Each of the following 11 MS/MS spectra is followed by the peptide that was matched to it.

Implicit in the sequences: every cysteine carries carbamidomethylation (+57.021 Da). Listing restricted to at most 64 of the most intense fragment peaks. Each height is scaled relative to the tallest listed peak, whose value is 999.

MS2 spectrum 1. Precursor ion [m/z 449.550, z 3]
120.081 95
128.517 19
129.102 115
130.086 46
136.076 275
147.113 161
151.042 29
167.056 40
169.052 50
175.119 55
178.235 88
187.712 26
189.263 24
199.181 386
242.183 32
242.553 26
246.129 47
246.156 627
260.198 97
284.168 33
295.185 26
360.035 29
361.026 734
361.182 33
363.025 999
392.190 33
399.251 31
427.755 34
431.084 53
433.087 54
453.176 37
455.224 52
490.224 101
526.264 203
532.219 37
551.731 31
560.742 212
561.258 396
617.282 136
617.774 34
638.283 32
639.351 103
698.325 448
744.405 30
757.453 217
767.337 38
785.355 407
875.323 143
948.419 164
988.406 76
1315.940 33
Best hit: LLGDYSHAEDAR (confidence 0.99)
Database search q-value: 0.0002 | Measured neutral mass: 1345.628 Da
Peak identities: y2 at 246.156; y6 at 698.325; y7 at 785.355; y5 at 561.258; a2 at 199.181; immonium Y at 136.076; y10++ at 560.742; y8 at 948.419; y11++ at 617.282; y4 at 490.224; y1 at 175.119; y7-H2O at 767.337; int HAED at 453.176; y9++ at 532.219; y3 at 361.182; y10-H2O++ at 551.731

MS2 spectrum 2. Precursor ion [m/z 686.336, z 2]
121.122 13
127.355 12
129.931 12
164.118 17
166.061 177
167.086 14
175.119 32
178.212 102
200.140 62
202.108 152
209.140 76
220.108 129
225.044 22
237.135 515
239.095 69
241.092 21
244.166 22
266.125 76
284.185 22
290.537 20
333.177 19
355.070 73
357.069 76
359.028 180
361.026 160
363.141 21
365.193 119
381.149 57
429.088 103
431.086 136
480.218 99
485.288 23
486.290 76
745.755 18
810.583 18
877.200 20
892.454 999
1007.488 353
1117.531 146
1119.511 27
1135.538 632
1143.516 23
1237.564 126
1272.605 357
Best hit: VHQDPSAYLGER (confidence 0.90)
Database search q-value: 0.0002 | Measured neutral mass: 1370.657 Da
Peak identities: y8 at 892.454; y10 at 1135.538; b2 at 237.135; y11 at 1272.605; y9 at 1007.488; y10-H2O at 1117.531; b3 at 365.193; b4 at 480.218; int HQ at 266.125; a2 at 209.140; int HQD at 381.149; y1 at 175.119

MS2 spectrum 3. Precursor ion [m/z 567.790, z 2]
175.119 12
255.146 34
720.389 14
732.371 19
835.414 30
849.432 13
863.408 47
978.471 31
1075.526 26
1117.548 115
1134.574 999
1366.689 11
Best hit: REELFGMPR (confidence 0.90)
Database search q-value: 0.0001 | Measured neutral mass: 1133.565 Da
Peak identities: prec at 1134.574; b7 at 863.408; y2-NH3 at 255.146; y8 at 978.471; a7 at 835.414; b6 at 732.371; y6 at 720.389; y7 at 849.432; y1 at 175.119

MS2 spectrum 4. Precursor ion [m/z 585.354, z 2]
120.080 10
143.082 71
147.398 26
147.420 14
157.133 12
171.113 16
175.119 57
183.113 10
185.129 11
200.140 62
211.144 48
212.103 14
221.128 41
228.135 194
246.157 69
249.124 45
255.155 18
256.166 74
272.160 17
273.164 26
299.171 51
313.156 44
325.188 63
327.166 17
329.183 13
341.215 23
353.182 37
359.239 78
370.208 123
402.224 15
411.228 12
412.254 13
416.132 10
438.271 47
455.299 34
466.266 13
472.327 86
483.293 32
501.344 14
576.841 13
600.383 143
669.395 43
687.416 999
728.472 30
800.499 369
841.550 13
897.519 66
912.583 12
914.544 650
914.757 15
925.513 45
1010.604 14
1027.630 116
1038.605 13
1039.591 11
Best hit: AALNISQIIAR (confidence 0.99)
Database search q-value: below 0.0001 | Measured neutral mass: 1168.693 Da
Peak identities: y6 at 687.416; y8 at 914.544; y7 at 800.499; int LN at 228.135; y5 at 600.383; b4 at 370.208; y9 at 1027.630; y4 at 472.327; y3 at 359.239; b3 at 256.166; b2 at 143.082; y2 at 246.157; y8-NH3 at 897.519; int LN-CO at 200.140; y1 at 175.119; int ALN at 299.171; b4-NH3 at 353.182; y4-NH3 at 455.299; b5 at 483.293; y9-NH3 at 1010.604; int ISQ at 329.183; prec-NH3++ at 576.841; b5-NH3 at 466.266; int ALNI at 412.254; int AL-CO at 157.133; int AL at 185.129

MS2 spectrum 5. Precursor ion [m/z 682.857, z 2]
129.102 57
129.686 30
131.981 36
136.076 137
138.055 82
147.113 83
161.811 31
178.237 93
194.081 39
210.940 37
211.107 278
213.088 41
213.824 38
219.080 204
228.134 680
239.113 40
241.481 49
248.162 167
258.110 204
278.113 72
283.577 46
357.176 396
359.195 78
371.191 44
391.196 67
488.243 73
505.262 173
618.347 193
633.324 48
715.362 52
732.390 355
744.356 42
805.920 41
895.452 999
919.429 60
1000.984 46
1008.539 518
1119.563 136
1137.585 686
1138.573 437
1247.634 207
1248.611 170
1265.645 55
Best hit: VQEIYNLQETK (confidence 0.99)
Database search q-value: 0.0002 | Measured neutral mass: 1363.699 Da
Peak identities: y7 at 895.452; y9 at 1137.585; b2 at 228.134; y8 at 1008.539; b3 at 357.176; y6 at 732.390; b2-NH3 at 211.107; y10-H2O at 1247.634; int QE at 258.110; y5 at 618.347; y4 at 505.262; y10-NH3 at 1248.611; y2 at 248.162; immonium Y at 136.076; y9-H2O at 1119.563; y1 at 147.113; y3-H2O at 359.195; int YN at 278.113; int IYN at 391.196; y1-H2O at 129.102; y10 at 1265.645; y6-NH3 at 715.362; b5 at 633.324; int QEI at 371.191

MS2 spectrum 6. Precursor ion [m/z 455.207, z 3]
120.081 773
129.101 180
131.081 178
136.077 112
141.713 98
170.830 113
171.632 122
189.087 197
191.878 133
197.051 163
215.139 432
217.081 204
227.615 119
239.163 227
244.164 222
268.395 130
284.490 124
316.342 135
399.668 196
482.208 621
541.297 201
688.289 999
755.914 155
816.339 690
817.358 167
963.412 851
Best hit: ASEIFQSEHCR (confidence 0.90)
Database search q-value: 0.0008 | Measured neutral mass: 1362.599 Da
Peak identities: y5 at 688.289; y7 at 963.412; immonium F at 120.081; y6 at 816.339; y7++ at 482.208; int SE at 217.081; int SE-CO at 189.087; y6-H2O++ at 399.668; a2 at 131.081

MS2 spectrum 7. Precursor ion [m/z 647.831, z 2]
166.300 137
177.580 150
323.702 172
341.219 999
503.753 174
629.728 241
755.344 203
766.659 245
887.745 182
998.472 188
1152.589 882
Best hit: AAGPYSHAAQPPK (confidence 0.90)
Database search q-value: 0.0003 | Measured neutral mass: 1293.647 Da
Peak identities: y3 at 341.219; y11 at 1152.589; b8 at 755.344

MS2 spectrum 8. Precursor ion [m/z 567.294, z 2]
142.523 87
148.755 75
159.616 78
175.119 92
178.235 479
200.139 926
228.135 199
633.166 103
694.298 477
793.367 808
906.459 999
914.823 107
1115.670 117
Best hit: NIIVTTSDDR (confidence 0.90)
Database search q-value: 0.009 | Measured neutral mass: 1132.573 Da
Peak identities: y8 at 906.459; a2 at 200.139; y7 at 793.367; y6 at 694.298; b2 at 228.135; y1 at 175.119

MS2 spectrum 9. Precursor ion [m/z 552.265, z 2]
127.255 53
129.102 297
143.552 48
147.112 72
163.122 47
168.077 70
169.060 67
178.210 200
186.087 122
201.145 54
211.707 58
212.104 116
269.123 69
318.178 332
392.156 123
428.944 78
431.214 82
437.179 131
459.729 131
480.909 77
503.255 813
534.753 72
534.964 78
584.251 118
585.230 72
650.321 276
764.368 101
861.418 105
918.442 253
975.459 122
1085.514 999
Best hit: QGGPNFGQGNK (confidence 0.99)
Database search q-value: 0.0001 | Measured neutral mass: 1102.515 Da
Peak identities: y5 at 503.255; y3 at 318.178; y1-H2O at 129.102; y6 at 650.321; y9 at 918.442; y9++ at 459.729; b5-NH3 at 437.179; y10 at 975.459; b2 at 186.087; b6-NH3 at 584.251; int PN at 212.104; y8 at 861.418; y7 at 764.368; y8++ at 431.214; y1 at 147.112; b2-H2O at 168.077; int GPN at 269.123; b2-NH3 at 169.060

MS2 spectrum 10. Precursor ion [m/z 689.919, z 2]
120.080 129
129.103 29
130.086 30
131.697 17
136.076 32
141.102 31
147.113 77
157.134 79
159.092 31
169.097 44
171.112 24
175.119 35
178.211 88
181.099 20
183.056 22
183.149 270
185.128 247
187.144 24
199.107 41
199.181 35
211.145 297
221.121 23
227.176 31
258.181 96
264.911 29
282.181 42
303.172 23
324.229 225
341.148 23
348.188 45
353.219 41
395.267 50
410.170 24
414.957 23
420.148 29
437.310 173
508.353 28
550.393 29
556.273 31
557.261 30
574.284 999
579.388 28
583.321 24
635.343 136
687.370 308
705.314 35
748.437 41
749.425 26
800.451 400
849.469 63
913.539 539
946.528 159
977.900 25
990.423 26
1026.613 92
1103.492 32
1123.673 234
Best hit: LAAPIIIIPENSK (confidence 0.99)
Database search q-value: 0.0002 | Measured neutral mass: 1377.823 Da
Peak identities: y5 at 574.284; y8 at 913.539; y7 at 800.451; y6 at 687.370; int PI at 211.145; int PI-CO at 183.149; b2 at 185.128; y10 at 1123.673; int PII at 324.229; int PIII at 437.310; y9 at 1026.613; a2 at 157.134; y1 at 147.113; int APII at 395.267; y3 at 348.188; int AP at 169.097; int API at 282.181; b4 at 353.219; int II-CO at 199.181; int II at 227.176; y5-H2O at 556.273; int AP-CO at 141.102; y1-NH3 at 130.086; y5-NH3 at 557.261; y1-H2O at 129.103; int PIIII at 550.393; b6 at 579.388; int PEN at 341.148

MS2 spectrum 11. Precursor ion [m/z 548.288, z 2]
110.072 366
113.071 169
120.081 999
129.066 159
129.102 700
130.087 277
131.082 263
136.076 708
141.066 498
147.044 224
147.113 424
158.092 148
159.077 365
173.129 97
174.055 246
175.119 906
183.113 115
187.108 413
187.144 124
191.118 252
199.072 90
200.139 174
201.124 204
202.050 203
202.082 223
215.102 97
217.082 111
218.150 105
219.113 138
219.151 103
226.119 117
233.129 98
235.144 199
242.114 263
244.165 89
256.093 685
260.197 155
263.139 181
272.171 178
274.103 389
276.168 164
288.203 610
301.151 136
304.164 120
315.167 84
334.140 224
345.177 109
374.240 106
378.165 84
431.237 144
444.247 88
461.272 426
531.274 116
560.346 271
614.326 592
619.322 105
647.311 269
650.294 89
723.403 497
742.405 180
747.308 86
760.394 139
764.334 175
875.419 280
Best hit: GTDVYVSNLK (confidence 0.99)
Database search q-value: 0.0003 | Measured neutral mass: 1094.561 Da
Peak identities: immonium Y at 136.076; y1-H2O at 129.102; b3-H2O at 256.093; b2-H2O at 141.066; y6 at 723.403; y4 at 461.272; y1 at 147.113; b3 at 274.103; b2 at 159.077; y1-NH3 at 130.087; y5 at 560.346; a2 at 131.082; y2 at 260.197; int VSN at 301.151; y3 at 374.240; y4-NH3 at 444.247; int SNL at 315.167; int DVY at 378.165

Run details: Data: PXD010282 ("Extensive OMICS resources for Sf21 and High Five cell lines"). Organisms in this study: Spodoptera frugiperda and Trichoplusia ni. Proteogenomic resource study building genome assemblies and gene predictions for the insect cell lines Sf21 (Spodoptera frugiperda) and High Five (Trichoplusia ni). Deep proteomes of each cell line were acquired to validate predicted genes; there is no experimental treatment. Digestion enzyme: trypsin. Fragments with a clear isotope pattern were recalculated as singly charged ions.